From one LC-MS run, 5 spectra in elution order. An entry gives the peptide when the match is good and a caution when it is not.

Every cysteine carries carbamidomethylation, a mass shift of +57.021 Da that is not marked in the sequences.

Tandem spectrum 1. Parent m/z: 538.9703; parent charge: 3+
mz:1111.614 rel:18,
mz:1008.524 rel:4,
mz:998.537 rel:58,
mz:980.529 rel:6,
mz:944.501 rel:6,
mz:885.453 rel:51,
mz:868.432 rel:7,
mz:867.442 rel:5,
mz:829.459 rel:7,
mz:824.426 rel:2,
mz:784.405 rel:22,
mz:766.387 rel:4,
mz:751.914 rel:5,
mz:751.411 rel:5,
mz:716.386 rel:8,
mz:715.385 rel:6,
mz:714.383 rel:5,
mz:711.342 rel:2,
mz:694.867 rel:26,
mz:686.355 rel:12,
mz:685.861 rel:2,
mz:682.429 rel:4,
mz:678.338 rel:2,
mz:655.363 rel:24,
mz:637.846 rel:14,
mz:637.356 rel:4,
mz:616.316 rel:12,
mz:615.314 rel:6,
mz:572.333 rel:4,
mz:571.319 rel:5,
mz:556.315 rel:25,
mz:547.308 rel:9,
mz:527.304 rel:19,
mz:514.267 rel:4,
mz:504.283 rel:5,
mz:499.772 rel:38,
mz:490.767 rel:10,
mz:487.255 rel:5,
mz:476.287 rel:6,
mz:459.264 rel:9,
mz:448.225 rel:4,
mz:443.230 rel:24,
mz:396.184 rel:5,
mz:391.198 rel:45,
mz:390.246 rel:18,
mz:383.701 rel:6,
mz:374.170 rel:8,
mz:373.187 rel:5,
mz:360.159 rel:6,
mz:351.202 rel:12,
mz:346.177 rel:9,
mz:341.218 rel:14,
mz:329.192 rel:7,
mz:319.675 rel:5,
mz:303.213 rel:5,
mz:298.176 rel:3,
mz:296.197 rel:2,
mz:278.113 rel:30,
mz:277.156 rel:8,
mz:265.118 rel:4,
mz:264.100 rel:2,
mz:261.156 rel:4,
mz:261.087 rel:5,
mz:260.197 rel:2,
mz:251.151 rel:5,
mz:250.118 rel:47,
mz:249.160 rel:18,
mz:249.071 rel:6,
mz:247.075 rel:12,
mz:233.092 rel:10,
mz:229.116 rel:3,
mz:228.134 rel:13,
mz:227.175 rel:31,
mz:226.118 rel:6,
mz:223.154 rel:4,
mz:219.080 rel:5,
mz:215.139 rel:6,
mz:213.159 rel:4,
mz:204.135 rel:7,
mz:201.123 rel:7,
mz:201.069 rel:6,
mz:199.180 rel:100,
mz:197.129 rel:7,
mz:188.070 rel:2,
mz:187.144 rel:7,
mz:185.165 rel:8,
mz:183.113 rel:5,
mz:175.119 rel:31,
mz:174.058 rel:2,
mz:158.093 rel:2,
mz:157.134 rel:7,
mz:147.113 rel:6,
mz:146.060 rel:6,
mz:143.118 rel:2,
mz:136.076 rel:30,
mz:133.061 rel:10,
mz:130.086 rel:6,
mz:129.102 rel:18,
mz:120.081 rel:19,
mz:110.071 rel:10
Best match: LLNYILTEQHSKR
Reliability: 99%
Mods: none
Calculated monoisotopic mass: 1613.8889 Da
Observed mass: 1613.889 Da
Residues the ladder does not order: none
Ions assigned: y1 175.119 | y2 303.213 | y3 390.246 | y4 527.304 | y5 655.363 | y6 784.405 | y7 885.453 | y7^2+ 443.230 | y8 998.537 | y8^2+ 499.772 | y9 1111.614 | y9^2+ 556.315 | y10^2+ 637.846 | y11^2+ 694.867 | y12^2+ 751.411 | b2 227.175 | b3 341.218 | b4 504.283 | y1-17 158.093 | y5-18 637.356 | y5-17^2+ 319.675 | y6-18 766.387 | y6-18^2+ 383.701 | y7-18 867.442 | y7-17 868.432 | y8-18 980.529 | y8-18^2+ 490.767 | y9-18^2+ 547.308 | y11-18^2+ 685.861 | y11-17^2+ 686.355 | b4-17 487.255 | a2 199.180 | a4 476.287 | LT-28 internal 187.144 | LT-18 internal 197.129 | LT internal 215.139 | LN internal 228.134 | YI-28 internal 249.160 | NY-28 internal 250.118 | YI internal 277.156 | NY internal 278.113 | LNY internal 391.198 | H immonium 110.071 | Y immonium 136.076 | y12^2+ M+1 751.914

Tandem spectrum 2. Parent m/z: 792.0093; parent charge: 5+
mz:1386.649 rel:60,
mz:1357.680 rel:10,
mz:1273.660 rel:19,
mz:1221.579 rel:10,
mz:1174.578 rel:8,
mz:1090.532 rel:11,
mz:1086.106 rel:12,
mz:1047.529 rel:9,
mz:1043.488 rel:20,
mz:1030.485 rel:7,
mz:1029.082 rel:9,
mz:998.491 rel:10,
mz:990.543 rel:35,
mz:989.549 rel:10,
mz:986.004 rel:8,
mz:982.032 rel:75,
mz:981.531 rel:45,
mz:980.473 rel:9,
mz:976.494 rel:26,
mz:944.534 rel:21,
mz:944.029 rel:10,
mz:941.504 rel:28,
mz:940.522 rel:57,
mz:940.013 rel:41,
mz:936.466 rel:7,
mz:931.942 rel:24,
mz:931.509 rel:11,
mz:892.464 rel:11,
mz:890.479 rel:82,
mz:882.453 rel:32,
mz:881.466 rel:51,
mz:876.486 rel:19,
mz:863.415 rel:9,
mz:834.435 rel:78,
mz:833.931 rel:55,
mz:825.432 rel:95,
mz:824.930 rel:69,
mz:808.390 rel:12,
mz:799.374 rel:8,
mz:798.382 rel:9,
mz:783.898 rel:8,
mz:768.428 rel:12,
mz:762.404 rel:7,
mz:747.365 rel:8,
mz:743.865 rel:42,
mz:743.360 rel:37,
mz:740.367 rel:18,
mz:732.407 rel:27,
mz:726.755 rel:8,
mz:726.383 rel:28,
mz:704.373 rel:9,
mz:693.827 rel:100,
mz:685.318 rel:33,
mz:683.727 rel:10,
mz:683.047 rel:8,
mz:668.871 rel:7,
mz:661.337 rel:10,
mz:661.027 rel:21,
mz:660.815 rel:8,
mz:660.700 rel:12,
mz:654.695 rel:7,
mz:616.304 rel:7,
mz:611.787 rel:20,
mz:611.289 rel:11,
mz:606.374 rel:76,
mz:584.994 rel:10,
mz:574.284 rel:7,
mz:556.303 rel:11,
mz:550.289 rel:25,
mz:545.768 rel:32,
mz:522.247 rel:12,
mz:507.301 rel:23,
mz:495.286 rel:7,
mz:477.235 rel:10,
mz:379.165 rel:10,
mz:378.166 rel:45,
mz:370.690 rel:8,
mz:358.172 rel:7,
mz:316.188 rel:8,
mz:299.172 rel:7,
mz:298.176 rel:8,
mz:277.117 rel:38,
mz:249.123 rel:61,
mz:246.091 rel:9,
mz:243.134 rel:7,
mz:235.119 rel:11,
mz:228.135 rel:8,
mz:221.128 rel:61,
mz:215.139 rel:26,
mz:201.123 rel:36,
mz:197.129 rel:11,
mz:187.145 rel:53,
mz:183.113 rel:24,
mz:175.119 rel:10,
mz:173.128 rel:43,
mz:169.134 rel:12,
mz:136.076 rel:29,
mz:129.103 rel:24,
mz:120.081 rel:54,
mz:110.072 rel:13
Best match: KLQHVPGTQPHLDQSIVTITFEVPGNAKEEHLNMF with an M+1 precursor
Reliability: 90%
Mods: none
Calculated monoisotopic mass: 3954.0098 Da
Observed mass: 3955.010 Da (M+1 peak)
Residues the ladder does not order: K1-H4, P6-Q9, P10-L12, Q14-S15, T20-E22, P24-F35
Ions assigned: y12 1386.649 | y12^2+ 693.827 | y13^2+ 743.360 | y16^2+ 931.942 | b4 507.301 | b5 606.374 | b9 989.549 | b9^2+ 495.286 | b12^2+ 668.871 | b13^2+ 726.383 | b15^2+ 833.931 | b15^3+ 556.303 | b16^2+ 890.479 | b17^2+ 940.013 | b18^2+ 990.543 | b18^3+ 660.700 | y8-17 1030.485 | y12-17^2+ 685.318 | y14-17^2+ 799.374 | y24-18^2+ 1357.680 | b15-18^2+ 824.930 | b15-17^2+ 825.432 | b16-18^2+ 881.466 | b17-17^2+ 931.509 | b18-18^2+ 981.531 | b18-17^2+ 982.032 | VP-28 internal 169.134 | SI-28 internal 173.128 | SI-18 internal 183.113 | TI-28 internal 187.145 | VP internal 197.129 | SI internal 201.123 | TI internal 215.139 | TF-28 internal 221.128 | LN internal 228.135 | PH internal 235.119 | NM internal 246.091 | TF internal 249.123 | FE internal 277.117 | TIT-18 internal 298.176 | TIT internal 316.188 | TFE internal 378.166 | TFEV internal 477.235 | H immonium 110.072 | F immonium 120.081 | y13^2+ M+1 743.865 | b15^2+ M+1 834.435 | b17^2+ M+1 940.522

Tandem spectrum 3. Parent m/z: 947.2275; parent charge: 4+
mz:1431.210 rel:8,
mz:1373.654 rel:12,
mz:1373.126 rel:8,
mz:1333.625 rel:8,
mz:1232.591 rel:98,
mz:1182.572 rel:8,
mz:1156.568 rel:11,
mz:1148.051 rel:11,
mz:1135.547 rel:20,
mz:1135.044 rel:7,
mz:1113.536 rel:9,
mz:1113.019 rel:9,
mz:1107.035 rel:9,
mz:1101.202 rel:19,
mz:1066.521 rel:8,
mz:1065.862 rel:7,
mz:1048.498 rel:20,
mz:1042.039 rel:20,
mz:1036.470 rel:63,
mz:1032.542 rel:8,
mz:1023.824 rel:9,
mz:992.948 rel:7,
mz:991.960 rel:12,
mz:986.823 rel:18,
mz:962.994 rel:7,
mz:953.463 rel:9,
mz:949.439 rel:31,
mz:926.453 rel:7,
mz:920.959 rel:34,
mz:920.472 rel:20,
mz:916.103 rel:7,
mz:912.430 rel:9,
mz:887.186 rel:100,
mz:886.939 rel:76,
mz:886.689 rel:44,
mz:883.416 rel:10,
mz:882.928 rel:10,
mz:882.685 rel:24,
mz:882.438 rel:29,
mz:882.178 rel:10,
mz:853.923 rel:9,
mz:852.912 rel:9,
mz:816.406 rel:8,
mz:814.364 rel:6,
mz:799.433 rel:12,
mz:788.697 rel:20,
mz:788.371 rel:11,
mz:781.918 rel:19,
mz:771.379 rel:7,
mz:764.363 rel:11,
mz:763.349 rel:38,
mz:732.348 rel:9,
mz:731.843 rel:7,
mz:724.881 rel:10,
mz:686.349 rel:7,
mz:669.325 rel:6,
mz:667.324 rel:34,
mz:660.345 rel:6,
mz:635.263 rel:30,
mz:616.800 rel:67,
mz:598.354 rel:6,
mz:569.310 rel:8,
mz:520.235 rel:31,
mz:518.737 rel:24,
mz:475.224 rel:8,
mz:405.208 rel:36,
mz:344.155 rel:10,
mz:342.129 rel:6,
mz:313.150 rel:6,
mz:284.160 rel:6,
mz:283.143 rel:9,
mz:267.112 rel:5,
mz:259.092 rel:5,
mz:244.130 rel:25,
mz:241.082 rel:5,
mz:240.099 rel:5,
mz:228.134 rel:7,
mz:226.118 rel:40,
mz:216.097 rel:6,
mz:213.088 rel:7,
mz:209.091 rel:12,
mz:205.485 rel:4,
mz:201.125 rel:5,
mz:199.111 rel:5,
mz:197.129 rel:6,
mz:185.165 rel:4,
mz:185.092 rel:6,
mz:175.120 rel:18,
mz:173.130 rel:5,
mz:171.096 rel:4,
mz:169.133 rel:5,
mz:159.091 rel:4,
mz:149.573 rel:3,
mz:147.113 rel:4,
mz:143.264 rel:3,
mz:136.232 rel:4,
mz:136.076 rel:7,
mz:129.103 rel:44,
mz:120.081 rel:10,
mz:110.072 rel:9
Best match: IKDKSQQVIVQ(deam)GVHELYDLEETPVSWKDDTER
Reliability: 55%
Close rivals: IKDKSQQ(deam)VIVQGVHELYDLEETPVSWKDDTER 15%; IKDKSQ(deam)QVIVQGVHELYDLEETPVSWKDDTER 15%; IKDKSQQVIVQGVHELYDLEETPVSWKDDTER with an M+1 precursor 10%
Observed mass: 3784.881 Da
Ions assigned, assuming the first: y1 175.120 | y3 405.208 | y4 520.235 | y5 635.263 | y6 763.349 | y7 949.439 | y7^2+ 475.224 | y8 1036.470 | y8^2+ 518.737 | y9 1135.547 | y10 1232.591 | y10^2+ 616.800 | y11 1333.625 | y11^2+ 667.324 | y12^2+ 731.843 | y14^2+ 852.912 | y16^2+ 991.960 | y17^2+ 1048.498 | y18^2+ 1113.019 | y23^2+ 1373.654 | y23^3+ 916.103 | y25^3+ 986.823 | y28^3+ 1101.202 | y30^4+ 886.939 | b18-18^2+ 1032.542 | PV-28 internal 169.133 | PV internal 197.129 | SQ internal 216.097 | QV internal 228.134 | EE-18 internal 241.082 | KD internal 244.130 | EE internal 259.092 | PVS internal 284.160 | SQQ internal 344.155 | H immonium 110.072 | Y immonium 136.076 | W immonium 159.091 | y12^2+ M+1 732.348 | y30^4+ M+1 887.186

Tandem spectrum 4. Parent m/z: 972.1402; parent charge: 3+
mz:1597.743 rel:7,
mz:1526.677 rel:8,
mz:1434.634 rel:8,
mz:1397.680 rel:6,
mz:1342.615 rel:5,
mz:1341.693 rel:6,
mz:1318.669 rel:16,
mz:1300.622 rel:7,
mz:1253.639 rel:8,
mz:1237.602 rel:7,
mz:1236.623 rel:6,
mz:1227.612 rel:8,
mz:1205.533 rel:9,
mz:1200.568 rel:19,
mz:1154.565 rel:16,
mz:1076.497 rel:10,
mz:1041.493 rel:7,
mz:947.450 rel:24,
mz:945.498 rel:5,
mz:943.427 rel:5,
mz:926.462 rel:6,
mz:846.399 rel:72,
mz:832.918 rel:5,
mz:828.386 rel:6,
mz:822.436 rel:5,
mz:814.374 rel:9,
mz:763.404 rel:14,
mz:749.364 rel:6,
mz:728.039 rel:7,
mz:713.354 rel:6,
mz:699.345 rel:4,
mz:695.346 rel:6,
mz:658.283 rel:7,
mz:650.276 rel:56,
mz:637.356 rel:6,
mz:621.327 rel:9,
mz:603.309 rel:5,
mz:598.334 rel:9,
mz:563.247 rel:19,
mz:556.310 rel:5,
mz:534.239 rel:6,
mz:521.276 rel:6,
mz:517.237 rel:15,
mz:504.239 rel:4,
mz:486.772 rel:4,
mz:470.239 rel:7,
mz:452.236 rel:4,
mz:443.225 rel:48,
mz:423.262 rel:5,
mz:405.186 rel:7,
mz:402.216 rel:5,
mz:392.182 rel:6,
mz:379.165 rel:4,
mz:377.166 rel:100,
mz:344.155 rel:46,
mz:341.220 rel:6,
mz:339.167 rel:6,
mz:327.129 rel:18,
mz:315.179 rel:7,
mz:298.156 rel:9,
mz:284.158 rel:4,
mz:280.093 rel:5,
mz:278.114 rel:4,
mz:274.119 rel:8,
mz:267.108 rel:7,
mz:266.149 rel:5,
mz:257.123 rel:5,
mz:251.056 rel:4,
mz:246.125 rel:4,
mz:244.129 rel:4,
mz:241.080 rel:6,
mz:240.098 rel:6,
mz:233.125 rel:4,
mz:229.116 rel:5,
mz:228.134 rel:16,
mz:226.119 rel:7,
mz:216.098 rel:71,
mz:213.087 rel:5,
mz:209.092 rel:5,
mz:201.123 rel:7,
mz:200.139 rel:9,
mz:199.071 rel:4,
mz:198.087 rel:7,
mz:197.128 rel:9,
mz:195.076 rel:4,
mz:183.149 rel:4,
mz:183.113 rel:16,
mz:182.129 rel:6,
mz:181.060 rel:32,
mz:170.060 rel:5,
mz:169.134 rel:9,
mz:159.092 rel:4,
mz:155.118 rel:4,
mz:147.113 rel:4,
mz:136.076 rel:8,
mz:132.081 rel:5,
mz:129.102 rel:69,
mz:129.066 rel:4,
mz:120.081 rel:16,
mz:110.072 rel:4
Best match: SQQVIVQGVHELYDLEETPVSWKDD
Reliability: 99%
Mods: none
Calculated monoisotopic mass: 2913.4032 Da
Observed mass: 2913.399 Da
Residues the ladder does not order: S1-Q2, V6-E11, L12-L15, P19-V20, K23-D25
Ions assigned: y3 377.166 | y4 563.247 | y5 650.276 | y7 846.399 | y8 947.450 | y9 1076.497 | y10 1205.533 | b2 216.098 | b3 344.155 | b4 443.225 | b5 556.310 | b11^2+ 603.309 | y7-18 828.386 | y11-18 1300.622 | y21-18^2+ 1227.612 | b2-18 198.087 | b2-17 199.071 | b3-17 327.129 | b8-18 822.436 | PV-28 internal 169.134 | PV internal 197.128 | QV-28 internal 200.139 | DL-28 internal 201.123 | QV internal 228.134 | DL internal 229.116 | KD internal 244.129 | SW-28 internal 246.125 | QQ internal 257.123 | PVS-18 internal 266.149 | HE internal 267.108 | SW internal 274.119 | PVS internal 284.158 | QVI internal 341.220 | LYD internal 392.182 | SWK internal 402.216 | PVSW internal 470.239 | PVSWK internal 598.334 | H immonium 110.072 | Y immonium 136.076 | W immonium 159.092

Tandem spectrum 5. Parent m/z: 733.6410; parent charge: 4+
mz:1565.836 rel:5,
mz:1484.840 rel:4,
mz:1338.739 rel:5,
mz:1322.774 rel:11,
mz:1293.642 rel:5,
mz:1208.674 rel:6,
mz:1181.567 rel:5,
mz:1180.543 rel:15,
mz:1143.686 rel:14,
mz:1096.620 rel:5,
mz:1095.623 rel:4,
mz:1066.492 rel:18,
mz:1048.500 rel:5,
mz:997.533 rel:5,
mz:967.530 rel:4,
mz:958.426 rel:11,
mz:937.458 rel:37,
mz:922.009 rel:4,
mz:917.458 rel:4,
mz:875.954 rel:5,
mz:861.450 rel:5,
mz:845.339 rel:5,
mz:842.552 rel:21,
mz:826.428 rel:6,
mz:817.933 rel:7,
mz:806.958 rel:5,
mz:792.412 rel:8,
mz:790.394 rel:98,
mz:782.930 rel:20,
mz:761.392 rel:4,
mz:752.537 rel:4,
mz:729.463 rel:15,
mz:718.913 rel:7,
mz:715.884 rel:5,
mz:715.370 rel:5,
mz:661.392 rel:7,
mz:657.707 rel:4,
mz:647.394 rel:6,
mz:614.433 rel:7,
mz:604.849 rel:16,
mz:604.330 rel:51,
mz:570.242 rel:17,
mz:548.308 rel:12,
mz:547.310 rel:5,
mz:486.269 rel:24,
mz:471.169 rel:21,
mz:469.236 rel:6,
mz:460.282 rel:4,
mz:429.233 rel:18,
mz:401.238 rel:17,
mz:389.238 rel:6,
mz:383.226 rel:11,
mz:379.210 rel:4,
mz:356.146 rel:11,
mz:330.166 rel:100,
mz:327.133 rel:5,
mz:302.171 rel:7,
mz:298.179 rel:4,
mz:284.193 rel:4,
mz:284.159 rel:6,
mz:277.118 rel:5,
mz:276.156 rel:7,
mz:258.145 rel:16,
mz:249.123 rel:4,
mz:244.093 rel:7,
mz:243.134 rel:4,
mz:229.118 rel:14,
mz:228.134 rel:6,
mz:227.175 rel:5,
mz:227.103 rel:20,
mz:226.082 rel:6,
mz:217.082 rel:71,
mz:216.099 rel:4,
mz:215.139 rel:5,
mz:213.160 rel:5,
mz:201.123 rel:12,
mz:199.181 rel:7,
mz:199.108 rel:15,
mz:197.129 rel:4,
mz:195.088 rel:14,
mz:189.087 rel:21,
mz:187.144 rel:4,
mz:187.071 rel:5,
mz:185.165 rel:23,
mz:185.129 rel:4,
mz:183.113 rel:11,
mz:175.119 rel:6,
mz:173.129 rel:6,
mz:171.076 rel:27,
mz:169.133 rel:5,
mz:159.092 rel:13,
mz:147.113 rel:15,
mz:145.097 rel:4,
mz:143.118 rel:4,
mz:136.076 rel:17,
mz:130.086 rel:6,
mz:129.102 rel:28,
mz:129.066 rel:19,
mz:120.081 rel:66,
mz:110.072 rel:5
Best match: YILTEQHSKRVAVILNEFGEGSALEK
Reliability: 90%
Mods: none
Calculated monoisotopic mass: 2930.5502 Da
Observed mass: 2930.535 Da
Residues the ladder does not order: Y1-I14, G19-E20
Ions assigned: y1 147.113 | y2 276.156 | y3 389.238 | y4 460.282 | y5 547.310 | y6 604.330 | y8 790.394 | y9 937.458 | y9^2+ 469.236 | y10 1066.492 | y11 1180.543 | y12 1293.642 | y1-18 129.102 | y1-17 130.086 | y2-18 258.145 | y7-18 715.370 | y10-18 1048.500 | b11-17 1338.739 | GSA internal 216.099 | GEG-18 internal 226.082 | GEG internal 244.093 | H immonium 110.072 | F immonium 120.081 | Y immonium 136.076

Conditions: Source organism: Homo sapiens. Fragmentation: HCD.